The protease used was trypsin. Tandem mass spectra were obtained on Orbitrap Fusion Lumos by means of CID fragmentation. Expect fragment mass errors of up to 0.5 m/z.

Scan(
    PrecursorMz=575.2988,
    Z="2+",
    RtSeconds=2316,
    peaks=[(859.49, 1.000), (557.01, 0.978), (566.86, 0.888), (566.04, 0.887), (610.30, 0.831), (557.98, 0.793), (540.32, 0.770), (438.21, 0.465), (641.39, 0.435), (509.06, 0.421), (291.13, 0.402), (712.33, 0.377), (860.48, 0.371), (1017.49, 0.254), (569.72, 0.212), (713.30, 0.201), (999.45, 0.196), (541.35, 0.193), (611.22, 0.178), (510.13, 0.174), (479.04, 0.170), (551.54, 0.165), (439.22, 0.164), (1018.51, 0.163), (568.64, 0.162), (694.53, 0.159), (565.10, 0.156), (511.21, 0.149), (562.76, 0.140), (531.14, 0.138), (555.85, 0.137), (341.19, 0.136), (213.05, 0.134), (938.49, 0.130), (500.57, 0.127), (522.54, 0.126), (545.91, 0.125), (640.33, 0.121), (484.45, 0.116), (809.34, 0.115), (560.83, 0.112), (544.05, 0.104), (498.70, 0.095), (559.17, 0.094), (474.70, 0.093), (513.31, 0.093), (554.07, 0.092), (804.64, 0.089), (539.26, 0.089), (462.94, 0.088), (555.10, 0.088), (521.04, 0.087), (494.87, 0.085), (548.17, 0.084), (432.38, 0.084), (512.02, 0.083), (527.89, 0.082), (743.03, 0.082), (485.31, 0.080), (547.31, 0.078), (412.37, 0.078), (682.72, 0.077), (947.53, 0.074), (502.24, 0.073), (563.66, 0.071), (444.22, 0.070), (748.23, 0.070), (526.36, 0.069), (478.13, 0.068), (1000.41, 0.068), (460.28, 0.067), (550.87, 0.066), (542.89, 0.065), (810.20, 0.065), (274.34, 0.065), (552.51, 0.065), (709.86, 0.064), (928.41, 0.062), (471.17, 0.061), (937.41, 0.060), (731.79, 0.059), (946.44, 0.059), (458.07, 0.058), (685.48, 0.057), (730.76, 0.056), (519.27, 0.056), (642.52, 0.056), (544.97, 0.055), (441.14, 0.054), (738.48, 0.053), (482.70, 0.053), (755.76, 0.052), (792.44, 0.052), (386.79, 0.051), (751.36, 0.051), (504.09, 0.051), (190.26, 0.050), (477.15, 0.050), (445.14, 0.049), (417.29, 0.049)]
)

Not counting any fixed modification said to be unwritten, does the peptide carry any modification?
No modifications to list.

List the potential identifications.
VIQAQTAFSAN (confidence 99%)

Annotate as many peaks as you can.
b2 213.05
y3 291.13
b3 341.19
b4 412.37
y4 438.21
y4 isotope 439.22
y5 509.06
y5 isotope 510.13
b5 540.32
b5 isotope 541.35
prec-H2O^2 566.04
y6 610.30
y6 isotope 611.22
b6 641.39
b6 isotope 642.52
b7 712.33
b7 isotope 713.30
y7 738.48
y8-NH3 792.44
y8 809.34
y8 isotope 810.20
b8 859.49
b8 isotope 860.48
b9-H2O 928.41
y9 937.41
b9 946.44
b10-H2O 999.45
b10-H2O isotope 1000.41
b10 1017.49
b10 isotope 1018.51

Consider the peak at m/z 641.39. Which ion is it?
Ion: b6. m/z: 641.39. Corresponds to the first 6 residues (VIQAQT), charge 1+.

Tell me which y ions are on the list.
y3, y4, y5, y6, y7, y8 and y9.